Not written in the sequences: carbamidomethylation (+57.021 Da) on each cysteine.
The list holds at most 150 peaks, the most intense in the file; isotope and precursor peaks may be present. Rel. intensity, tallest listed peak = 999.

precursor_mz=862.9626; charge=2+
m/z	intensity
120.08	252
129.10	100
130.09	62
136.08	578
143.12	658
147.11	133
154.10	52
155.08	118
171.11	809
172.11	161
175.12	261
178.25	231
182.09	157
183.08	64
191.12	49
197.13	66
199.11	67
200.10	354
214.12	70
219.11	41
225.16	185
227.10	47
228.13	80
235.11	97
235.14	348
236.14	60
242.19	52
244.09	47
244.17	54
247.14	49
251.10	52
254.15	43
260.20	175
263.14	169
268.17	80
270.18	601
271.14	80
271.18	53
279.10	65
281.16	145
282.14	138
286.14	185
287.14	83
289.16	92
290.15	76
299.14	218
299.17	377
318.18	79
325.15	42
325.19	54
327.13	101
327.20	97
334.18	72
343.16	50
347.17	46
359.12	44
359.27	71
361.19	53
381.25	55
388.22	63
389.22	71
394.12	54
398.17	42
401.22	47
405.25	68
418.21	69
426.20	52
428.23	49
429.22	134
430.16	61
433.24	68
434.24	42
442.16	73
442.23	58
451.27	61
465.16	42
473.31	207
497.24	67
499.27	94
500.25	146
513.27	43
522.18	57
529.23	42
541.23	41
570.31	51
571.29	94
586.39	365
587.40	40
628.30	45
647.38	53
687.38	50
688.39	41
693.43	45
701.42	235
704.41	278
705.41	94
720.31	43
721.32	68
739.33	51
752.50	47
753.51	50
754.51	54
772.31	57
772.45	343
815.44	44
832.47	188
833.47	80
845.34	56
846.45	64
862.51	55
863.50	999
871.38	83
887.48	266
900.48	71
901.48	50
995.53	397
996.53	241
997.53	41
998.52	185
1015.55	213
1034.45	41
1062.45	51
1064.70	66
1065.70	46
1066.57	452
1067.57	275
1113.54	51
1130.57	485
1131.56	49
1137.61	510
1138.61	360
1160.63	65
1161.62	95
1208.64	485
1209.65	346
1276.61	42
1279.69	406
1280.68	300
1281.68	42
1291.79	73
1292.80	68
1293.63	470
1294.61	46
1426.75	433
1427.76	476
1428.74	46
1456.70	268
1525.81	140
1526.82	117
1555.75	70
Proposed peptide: QAVFAAAAYQGPVYIR
Posterior probability: 99%
Close rivals: none found
Matched intensity: 43%; Cleavages seen: 12 of 15; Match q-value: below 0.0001; Residues the ladder does not order: Q1-A2, P12-V13, Y14-I15
Fragment matches: 120.08 Imm-F, 136.08 Imm-Y, 172.11 a2+, 175.12 y1+, 182.09 b2-H2O+, 183.08 b2-NH3+, 200.10 b2+, 214.12 int. AAA, 254.15 int. GPV, 271.18 a3+, 281.16 b3-H2O+, 282.14 b3-NH3+, 290.15 int. FAA, 299.17 b3+, 318.18 int. AVF, 361.19 int. FAAA, 389.22 int. AVFA, 428.23 b4-H2O+, 429.22 b4-NH3+, 451.27 y3+, 499.27 b5-H2O+, 500.25 b5-NH3+, 570.31 b6-H2O+, 571.29 b6-NH3+, 647.38 y5+, 687.38 y6-NH3+, 704.41 y6+, 705.41 y6+ 13C, 815.44 y7-NH3+, 832.47 y7+, 833.47 y7+ 13C, 995.53 y8+, 996.53 y8+ 13C, 997.53 y8+ 13C2, 1066.57 y9+, 1067.57 y9+ 13C, 1137.61 y10+, 1138.61 y10+ 13C, 1208.64 y11+, 1209.65 y11+ 13C, 1279.69 y12+, 1280.68 y12+ 13C, 1281.68 y12+ 13C2, 1426.75 y13+, 1427.76 y13+ 13C, 1525.81 y14+, 1526.82 y14+ 13C
Another precursor seems to contribute: AVVYYDQDADLNVLK/2 at m/z 863.43, with 147.11 y1+, 171.11 b2+, 260.20 y2+, 270.18 b3+, 359.27 y3+, 433.24 b4+, 473.31 y4+, 586.39 y5+, 701.42 y6+, 772.45 y7+, 887.48 y8+, 1130.57 y10+, 1293.63 y11+, 1456.70 y12+

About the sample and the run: This sample is of Moorella thermoacetica ATCC 39073 origin. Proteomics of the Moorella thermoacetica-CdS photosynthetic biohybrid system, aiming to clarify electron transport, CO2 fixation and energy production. Sample details: strain: ATCC 39073. The proteins underwent trypsin digestion. Which instrument and fragmentation? Orbitrap Fusion Lumos and HCD.